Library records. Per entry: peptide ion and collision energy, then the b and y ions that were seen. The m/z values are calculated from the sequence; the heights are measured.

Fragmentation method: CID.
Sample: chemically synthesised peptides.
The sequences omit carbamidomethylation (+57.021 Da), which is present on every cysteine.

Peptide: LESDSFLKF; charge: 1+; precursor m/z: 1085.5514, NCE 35
#1 (330.166, 20%) <b3>
#2 (407.265, 13%) <y3>
#3 (445.193, 28%) <b4>
#4 (532.225, 42%) <b5>
#5 (554.334, 14%) <y4>
#6 (641.366, 69%) <y5>
#7 (679.293, 74%) <b6>
#8 (756.393, 47%) <y6>
#9 (792.377, 100%) <b7>
#10 (843.425, 85%) <y7>
#11 (920.472, 52%) <b8>
#12 (972.467, 4%) <y8>

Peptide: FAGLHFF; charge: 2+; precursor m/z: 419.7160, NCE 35
#1 (166.086, 3%) <y1>
#2 (219.113, 39%) <b2>
#3 (276.134, 2%) <b3>
#4 (313.155, 4%) <y2>
#5 (337.176, 2%) <b6^2>
#6 (346.182, 2%) <y6^2>
#7 (389.218, 1%) <b4>
#8 (450.214, 3%) <y3>
#9 (526.277, 4%) <b5>
#10 (563.298, 2%) <y4>
#11 (620.319, 100%) <y5>
#12 (673.346, 4%) <b6>
#13 (691.356, 13%) <y6>

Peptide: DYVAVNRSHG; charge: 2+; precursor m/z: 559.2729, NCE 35
#1 (213.098, 6%) <y2>
#2 (279.098, 50%) <b2>
#3 (285.641, 2%) <y5^2>
#4 (300.130, 7%) <y3>
#5 (335.175, 6%) <y6^2>
#6 (370.694, 27%) <y7^2>
#7 (378.166, 35%) <b3>
#8 (420.228, 51%) <y8^2>
#9 (449.203, 30%) <b4>
#10 (453.227, 2%) <b8^2>
#11 (456.231, 10%) <y4>
#12 (501.759, 58%) <y9^2>
#13 (521.757, 59%) <b9^2>
#14 (548.271, 6%) <b5>
#15 (570.274, 50%) <y5>
#16 (669.343, 54%) <y6>
#17 (740.380, 100%) <y7>
#18 (818.416, 11%) <b7>
#19 (839.448, 21%) <y8>
#20 (905.448, 22%) <b8>

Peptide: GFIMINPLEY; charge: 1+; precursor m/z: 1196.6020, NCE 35
#1 (449.222, 3%) <b4>
#2 (521.261, 22%) <y4>
#3 (562.306, 6%) <b5>
#4 (635.304, 20%) <y5>
#5 (676.349, 14%) <b6>
#6 (748.388, 3%) <y6>
#7 (773.401, 5%) <b7>
#8 (879.428, 4%) <y7>
#9 (886.486, 14%) <b8>
#10 (992.512, 4%) <y8>
#11 (1015.528, 100%) <b9>

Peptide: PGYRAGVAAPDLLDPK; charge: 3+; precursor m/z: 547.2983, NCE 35
#1 (244.166, 29%) <y2>
#2 (351.190, 8%) <b7^2>
#3 (359.193, 4%) <y3>
#4 (386.709, 16%) <b8^2>
#5 (399.224, 13%) <y7^2>
#6 (422.227, 28%) <b9^2>
#7 (434.742, 2%) <y8^2>
#8 (470.754, 2%) <b10^2>
#9 (472.277, 2%) <y4>
#10 (474.246, 2%) <b4>
#11 (519.795, 2%) <y10^2>
#12 (528.267, 8%) <b11^2>
#13 (585.361, 9%) <y5>
#14 (602.305, 1%) <b6>
#15 (641.351, 4%) <b13^2>
#16 (698.865, 100%) <b14^2>
#17 (700.388, 5%) <y6>
#18 (701.373, 7%) <b7>
#19 (743.407, 2%) <y14^2>
#20 (772.410, 16%) <b8>
#21 (797.440, 32%) <y7>
#22 (843.447, 26%) <b9>
#23 (868.477, 3%) <y8>
#24 (939.515, 2%) <y9>